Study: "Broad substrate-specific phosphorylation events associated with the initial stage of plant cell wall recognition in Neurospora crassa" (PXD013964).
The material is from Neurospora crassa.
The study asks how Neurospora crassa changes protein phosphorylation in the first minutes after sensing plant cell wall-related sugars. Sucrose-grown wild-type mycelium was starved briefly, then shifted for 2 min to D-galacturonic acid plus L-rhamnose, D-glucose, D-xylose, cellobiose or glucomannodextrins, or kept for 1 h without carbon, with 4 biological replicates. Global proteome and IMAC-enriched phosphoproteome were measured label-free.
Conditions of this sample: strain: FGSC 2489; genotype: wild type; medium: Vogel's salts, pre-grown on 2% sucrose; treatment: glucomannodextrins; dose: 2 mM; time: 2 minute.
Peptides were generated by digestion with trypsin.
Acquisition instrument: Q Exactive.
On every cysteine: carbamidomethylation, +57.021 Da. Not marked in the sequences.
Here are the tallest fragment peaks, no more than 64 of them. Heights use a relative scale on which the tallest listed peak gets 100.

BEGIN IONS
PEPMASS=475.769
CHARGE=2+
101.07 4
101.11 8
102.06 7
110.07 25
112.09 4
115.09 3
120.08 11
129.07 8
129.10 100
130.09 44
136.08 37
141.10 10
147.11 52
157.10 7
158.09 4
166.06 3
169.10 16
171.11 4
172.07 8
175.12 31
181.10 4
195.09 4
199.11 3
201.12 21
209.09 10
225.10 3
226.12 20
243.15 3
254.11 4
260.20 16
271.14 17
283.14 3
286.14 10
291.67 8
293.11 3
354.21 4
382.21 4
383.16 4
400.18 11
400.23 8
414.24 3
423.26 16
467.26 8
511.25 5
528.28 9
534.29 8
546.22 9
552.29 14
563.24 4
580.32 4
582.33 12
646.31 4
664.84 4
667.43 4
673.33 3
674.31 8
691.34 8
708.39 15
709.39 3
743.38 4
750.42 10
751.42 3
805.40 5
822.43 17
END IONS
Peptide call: KNGVEYIK
Match confidence: 0.99
Modified residues: none | Share of listed intensity explained: 64% | Bonds covered: 6 of 7 | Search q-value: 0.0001 | From protein: Dihydrolipoyl dehydrogenase (NCU02407, Q7S477) | Location: 141-148 | Species: Neurospora crassa
Fragment matches: y1 at 147.11; y2 at 260.20; y3 at 423.26; y4 at 552.29; y6 at 708.39; y7 at 822.43; b2 at 243.15; b5 at 528.28; b6 at 691.34; y1-H2O at 129.10; y1-NH3 at 130.09; y4-H2O at 534.29; y7-NH3 at 805.40; b2-NH3 at 226.12; b3-NH3 at 283.14; b4-NH3 at 382.21; b5-NH3 at 511.25; b6-H2O at 673.33; b6-NH3 at 674.31; a1 at 101.11; precursor-NH3^2 at 467.26; int. GV at 157.10; int. NG at 172.07; int. NGV at 271.14; int. GVE at 286.14; int. EY at 293.11; int. NGVE at 400.18; imm E at 102.06; imm Y at 136.08